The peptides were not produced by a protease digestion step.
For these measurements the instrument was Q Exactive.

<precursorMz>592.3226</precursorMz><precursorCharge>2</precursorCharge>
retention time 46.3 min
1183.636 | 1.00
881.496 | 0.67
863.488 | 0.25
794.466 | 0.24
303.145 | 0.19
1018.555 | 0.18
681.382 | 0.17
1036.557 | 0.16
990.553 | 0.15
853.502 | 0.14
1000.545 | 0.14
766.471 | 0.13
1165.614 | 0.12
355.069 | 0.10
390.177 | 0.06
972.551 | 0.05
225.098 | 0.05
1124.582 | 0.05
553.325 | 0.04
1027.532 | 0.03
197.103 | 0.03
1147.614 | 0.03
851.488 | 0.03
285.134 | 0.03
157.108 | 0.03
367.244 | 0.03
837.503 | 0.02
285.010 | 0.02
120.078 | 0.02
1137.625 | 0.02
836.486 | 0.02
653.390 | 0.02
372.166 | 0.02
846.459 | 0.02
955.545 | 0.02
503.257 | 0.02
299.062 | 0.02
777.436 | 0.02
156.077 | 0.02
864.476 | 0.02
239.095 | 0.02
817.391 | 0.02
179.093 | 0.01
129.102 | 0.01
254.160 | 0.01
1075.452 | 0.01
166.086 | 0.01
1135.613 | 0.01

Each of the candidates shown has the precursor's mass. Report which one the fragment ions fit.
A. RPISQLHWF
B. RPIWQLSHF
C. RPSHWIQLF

Answer: B, RPIWQLSHF.

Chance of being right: 0.99
Identified fragments: 166.086: y1, 303.145: y2, 390.177: y3, 503.257: y4, 817.391: y6, 1027.532: y8, 254.160: b2, 367.244: b3, 553.325: b4, 681.382: b5, 794.466: b6, 881.496: b7, 1018.555: b8, 285.134: y2-H2O, 372.166: y3-H2O, 777.436: b6-NH3, 863.488: b7-H2O, 864.476: b7-NH3, 1000.545: b8-H2O, 653.390: a5, 766.471: a6, 853.502: a7, 1183.636: precursor, 197.103: int(SH-CO), 225.098: int(SH), 120.078: imm F